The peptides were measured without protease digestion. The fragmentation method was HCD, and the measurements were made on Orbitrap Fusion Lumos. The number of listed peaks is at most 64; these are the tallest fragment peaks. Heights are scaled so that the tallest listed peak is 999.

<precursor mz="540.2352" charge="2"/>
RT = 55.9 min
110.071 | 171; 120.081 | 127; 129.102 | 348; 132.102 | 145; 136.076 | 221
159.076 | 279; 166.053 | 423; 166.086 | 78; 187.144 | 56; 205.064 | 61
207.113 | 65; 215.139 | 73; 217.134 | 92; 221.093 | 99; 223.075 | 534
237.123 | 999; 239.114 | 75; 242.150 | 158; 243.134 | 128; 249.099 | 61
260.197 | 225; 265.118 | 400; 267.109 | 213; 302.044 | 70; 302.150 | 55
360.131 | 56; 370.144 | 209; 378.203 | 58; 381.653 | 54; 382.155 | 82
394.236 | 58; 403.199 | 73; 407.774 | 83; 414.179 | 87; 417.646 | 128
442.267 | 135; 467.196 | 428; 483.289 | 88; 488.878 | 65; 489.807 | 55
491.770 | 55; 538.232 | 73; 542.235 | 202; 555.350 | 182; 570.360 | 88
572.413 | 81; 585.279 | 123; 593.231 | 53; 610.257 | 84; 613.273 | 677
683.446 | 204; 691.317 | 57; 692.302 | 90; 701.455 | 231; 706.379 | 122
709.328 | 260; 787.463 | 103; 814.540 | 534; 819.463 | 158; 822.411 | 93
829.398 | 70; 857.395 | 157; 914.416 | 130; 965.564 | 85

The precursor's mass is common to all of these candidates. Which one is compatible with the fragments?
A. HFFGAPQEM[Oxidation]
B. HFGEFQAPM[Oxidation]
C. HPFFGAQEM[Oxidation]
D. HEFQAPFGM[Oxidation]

D

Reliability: confident, 99%
Peak annotations: 110.071 = immonium H; 120.081 = immonium F; 159.076 = y2-CH4SO; 166.053 = y1; 205.064 = y2-H2O; 223.075 = y2; 239.114 = a2; 249.099 = b2-H2O; 267.109 = b2; 302.150 = PFG internal; 370.144 = y3; 403.199 = y4-CH4SO; 414.179 = b3; 467.196 = y4; 538.232 = y5; 542.235 = b4; 585.279 = a5; 613.273 = b5; 829.398 = a7; 857.395 = b7; 914.416 = b8